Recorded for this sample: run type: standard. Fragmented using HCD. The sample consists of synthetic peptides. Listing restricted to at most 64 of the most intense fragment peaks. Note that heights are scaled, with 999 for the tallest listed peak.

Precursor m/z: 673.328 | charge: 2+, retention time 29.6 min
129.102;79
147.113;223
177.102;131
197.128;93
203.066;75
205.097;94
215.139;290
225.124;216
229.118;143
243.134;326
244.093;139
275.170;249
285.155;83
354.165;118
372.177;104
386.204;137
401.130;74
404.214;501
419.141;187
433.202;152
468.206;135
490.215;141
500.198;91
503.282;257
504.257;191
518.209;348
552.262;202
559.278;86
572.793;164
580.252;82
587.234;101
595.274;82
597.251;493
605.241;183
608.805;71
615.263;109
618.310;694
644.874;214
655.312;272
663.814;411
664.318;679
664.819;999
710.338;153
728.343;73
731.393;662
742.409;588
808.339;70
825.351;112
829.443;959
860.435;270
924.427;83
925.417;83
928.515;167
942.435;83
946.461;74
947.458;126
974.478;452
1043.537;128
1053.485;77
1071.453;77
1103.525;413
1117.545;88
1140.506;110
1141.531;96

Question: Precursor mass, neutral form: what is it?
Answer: The m/z less the proton mass (1.00728), all multiplied by 2, is 1344.641 Da.

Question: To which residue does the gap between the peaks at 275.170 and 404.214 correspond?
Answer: Taking the difference yields 129.044, in agreement with glutamate (E), residue mass 129.043.

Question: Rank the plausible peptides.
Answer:
1. ELENELDVEQK: 0.99

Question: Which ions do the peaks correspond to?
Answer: y1-18 = 129.102; y1 = 147.113; a2 = 215.139; b2-18 = 225.124; internal LD = 229.118; b2 = 243.134; internal EN = 244.093; y2 = 275.170; b3-18 = 354.165; b3 = 372.177; y3-18 = 386.204; y3 = 404.214; b4-18 = 468.206; y4 = 503.282; y9^2 = 552.262; b5-18 = 597.251; y10^2 = 608.805; b5 = 615.263; y5 = 618.310; parent-18^2 = 664.318; parent-17^2 = 664.819; b6-18 = 710.338; b6 = 728.343; y6 = 731.393; y7 = 860.435; b8-18 = 924.427; b8-17 = 925.417; b8 = 942.435; y8 = 974.478; b9-18 = 1053.485; y9 = 1103.525

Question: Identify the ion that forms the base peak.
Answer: Assignment for m/z 664.819: parent-17^2, i.e. the whole peptide after loss of ammonia.

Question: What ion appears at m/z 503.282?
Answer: At m/z 503.282 the ion is y4, which denotes the last 4 residues (VEQK), charge 1+.

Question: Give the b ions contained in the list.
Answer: b2, b3, b5, b6 and b8.

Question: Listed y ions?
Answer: y1, y2, y3, y4, y5, y6, y7, y8, y9 and y10.